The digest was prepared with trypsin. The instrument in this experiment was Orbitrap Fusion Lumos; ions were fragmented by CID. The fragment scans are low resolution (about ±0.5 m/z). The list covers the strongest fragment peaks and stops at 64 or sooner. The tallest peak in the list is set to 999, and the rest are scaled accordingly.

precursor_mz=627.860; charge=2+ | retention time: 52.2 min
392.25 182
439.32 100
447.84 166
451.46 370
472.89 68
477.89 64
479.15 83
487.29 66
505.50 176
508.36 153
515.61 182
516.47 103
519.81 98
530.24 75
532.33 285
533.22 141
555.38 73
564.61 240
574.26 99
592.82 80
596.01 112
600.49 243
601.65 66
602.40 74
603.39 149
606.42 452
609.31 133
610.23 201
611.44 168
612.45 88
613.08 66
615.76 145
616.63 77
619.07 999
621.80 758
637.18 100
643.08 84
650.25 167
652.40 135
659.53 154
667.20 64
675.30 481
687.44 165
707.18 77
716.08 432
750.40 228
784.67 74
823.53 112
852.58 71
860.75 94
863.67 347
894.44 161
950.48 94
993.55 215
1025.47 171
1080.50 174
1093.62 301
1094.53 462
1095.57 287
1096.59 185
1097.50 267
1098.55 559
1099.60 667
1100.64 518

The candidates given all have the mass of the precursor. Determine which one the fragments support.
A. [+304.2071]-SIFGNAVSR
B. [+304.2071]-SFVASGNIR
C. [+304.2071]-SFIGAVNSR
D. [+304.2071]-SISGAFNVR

A, which is [+304.2071]-SIFGNAVSR. b and y ions matched: 10 for A, 4 for B, 7 for C and 7 for D.

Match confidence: very high, 99%
Identified fragments:
b1: 392.25
b2-H2O: 487.29
b2: 505.50
y6: 603.39
parent-H2O++: 619.07
b3: 652.40
y7: 750.40
b5: 823.53
y8: 863.67
b6: 894.44
b7: 993.55
b8: 1080.50